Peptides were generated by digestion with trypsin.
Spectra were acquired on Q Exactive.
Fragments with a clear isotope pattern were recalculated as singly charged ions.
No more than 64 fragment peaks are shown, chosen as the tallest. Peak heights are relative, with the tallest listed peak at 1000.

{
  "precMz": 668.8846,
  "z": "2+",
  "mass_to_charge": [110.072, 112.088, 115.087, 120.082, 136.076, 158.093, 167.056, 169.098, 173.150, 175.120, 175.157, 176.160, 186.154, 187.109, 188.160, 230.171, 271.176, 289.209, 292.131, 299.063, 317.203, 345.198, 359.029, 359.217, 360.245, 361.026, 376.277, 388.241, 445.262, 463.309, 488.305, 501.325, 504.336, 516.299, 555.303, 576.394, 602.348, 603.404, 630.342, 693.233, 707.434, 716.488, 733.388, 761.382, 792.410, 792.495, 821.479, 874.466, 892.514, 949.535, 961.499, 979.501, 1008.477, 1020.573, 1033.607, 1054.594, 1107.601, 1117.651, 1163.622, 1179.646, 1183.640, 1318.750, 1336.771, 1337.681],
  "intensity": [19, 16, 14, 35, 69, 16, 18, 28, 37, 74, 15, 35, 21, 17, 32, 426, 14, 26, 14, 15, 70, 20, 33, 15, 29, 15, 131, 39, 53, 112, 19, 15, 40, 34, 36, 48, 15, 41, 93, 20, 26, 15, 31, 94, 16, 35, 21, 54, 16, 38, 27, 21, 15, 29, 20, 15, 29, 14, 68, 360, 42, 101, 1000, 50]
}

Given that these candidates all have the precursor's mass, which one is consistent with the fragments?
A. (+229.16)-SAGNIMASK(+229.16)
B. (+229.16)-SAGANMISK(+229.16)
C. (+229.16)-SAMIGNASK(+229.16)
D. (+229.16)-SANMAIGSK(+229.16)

Which one? B, (+229.16)-SAGANMISK(+229.16).

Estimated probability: 99%
Peak labels: y1 at 376.28 | y2 at 463.31 | y3 at 576.39 | y4 at 707.43 | y5 at 821.48 | y6 at 892.51 | y7 at 949.54 | y8 at 1020.57 | b1 at 317.20 | b2 at 388.24 | b3 at 445.26 | b4 at 516.30 | b5 at 630.34 | b6 at 761.38 | b7 at 874.47 | b8 at 961.50 | a1 at 289.21 | a2 at 360.25 | a4 at 488.31 | a5 at 602.35 | a6 at 733.39 | p at 1336.77 | whole tag at 230.17